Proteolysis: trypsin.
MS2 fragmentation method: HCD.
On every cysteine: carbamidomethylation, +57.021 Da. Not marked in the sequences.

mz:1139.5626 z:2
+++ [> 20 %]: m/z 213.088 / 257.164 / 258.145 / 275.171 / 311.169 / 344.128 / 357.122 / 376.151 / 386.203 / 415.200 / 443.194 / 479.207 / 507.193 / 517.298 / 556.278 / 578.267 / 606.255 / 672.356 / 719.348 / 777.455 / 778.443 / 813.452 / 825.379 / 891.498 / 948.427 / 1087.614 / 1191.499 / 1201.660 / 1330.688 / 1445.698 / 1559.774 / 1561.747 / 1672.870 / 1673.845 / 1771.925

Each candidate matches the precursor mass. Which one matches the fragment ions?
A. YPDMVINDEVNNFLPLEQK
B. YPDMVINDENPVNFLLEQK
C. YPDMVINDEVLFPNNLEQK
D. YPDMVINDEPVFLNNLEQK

B: YPDMVINDENPVNFLLEQK. b and y ions matched to peaks: 12 for A, 16 for B, 12 for C and 12 for D.

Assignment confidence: 99%
Marked peaks:
| m/z | ion |
|---|---|
| 275.171 | y(2) |
| 517.298 | y(4) |
| 777.455 | y(6) |
| 891.498 | y(7) |
| 1087.614 | y(9) |
| 1201.660 | y(10) |
| 1330.688 | y(11) |
| 1559.774 | y(13) |
| 1672.870 | y(14) |
| 1771.925 | y(15) |
| 376.151 | b(3) |
| 507.193 | b(4) |
| 606.255 | b(5) |
| 719.348 | b(6) |
| 948.427 | b(8) |
| 1191.499 | b(10) |
| 257.164 | y(2)-H2O |
| 258.145 | y(2)-NH3 |
| 386.203 | y(3)-H2O |
| 578.267 | a(5) |
| 213.088 | internal-PD |
| 311.169 | internal-NPV |
| 344.128 | internal-PDM |
| 443.194 | internal-PDMV |
| 556.278 | internal-PDMVI |